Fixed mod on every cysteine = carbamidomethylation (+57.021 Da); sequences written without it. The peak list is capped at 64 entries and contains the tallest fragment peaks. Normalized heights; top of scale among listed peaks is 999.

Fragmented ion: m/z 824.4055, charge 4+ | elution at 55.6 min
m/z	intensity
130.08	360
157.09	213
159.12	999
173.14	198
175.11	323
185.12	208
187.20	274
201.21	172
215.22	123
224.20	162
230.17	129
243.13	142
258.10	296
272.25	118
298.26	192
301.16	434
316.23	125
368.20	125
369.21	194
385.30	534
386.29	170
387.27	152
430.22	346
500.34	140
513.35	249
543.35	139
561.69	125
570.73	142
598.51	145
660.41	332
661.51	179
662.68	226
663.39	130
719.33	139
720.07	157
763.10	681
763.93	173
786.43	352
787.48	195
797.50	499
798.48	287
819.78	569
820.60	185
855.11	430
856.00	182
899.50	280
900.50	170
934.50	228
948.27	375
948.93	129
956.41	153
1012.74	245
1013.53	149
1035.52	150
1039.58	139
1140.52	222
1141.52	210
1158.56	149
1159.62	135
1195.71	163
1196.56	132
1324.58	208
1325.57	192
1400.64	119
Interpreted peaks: y1-18 (157.09) | immonium W (159.12) | y1 (175.11) | b4^2 (272.25) | b2 (301.16) | y3 (385.30) | y3+i (386.29) | b3 (430.22) | y4 (513.35) | b4 (543.35) | y9^2 (598.51) | y5 (660.41) | y5+i (661.51) | y12^2 (763.10) | b6 (786.43) | b6+i (787.48) | y6 (797.50) | y6+i (798.48) | y13^2 (819.78) | y14^2 (855.11) | b7 (899.50) | b7+i (900.50) | y7 (934.50) | y15^2 (948.27) | b8 (956.41) | y16^2 (1012.74) | y8 (1035.52) | b9-18 (1039.58) | b10-18 (1140.52) | b10 (1158.56) | b10+i (1159.62) | y9 (1195.71) | y9+i (1196.56) | y10 (1324.58) | y10+i (1325.57) | b12 (1400.64)
Call: YHELQDLGTTIEWAISIECTHHFQPLR
Confidence: 0.99
Modifications: only the fixed ones
Elemental formula: C148H220N40O44S
Calculated mass: 3293.5928 Da
Error: +0.0 ppm
Matched intensity: 67%
Protein match: CARDB domain-containing protein (NU08_1559, A0A444W037)
Protein positions: 26-52
Observed mass: 3293.593 Da

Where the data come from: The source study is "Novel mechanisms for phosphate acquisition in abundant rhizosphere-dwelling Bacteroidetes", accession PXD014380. Taxonomy: Flavobacterium sp. 316. Recorded for this sample: strain: DSM2064 (UW101); treatment: phosphate deplete; dose: 50 µM KH2PO4; medium: Minimal A medium with glucose. Cleavage enzyme: trypsin. Data were collected on Orbitrap Fusion ETD. Expect fragment mass errors of up to 0.5 m/z.